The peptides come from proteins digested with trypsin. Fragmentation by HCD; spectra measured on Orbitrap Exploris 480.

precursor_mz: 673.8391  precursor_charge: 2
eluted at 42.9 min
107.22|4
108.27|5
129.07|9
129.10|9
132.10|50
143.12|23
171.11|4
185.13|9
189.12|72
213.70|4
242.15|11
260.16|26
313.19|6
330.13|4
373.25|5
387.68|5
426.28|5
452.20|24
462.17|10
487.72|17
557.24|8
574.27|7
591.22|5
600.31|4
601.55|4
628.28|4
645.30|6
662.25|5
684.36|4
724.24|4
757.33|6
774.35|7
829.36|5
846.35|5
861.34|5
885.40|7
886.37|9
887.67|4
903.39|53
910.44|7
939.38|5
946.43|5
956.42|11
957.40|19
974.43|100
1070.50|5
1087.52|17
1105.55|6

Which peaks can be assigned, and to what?
129.07 -> b2 | 132.10 -> y1 | 171.11 -> y2-H2O | 185.13 -> int LA | 189.12 -> y2 | 242.15 -> b3 | 260.16 -> y3 | 313.19 -> b4 | 330.13 -> int AEE | 373.25 -> y4 | 462.17 -> int NM(ox)AE | 557.24 -> b6-NH3 | 574.27 -> b6 | 628.28 -> b7-NH3 | 645.30 -> b7 | 684.36 -> y7-H2O | 757.33 -> b8-NH3 | 774.35 -> b8 | 886.37 -> b9-NH3 | 903.39 -> b9 | 956.42 -> b10-H2O | 957.40 -> b10-NH3 | 974.43 -> b10 | 1070.50 -> b11-NH3 | 1087.52 -> b11

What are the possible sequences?
AGLANM(ox)AEEALAGL - confident

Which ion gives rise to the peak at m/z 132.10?
The annotation at m/z 132.10 is y1, which stands for the last residue (L), charge 1+.

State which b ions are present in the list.
b2, b3, b4, b6, b7, b8, b9, b10 and b11.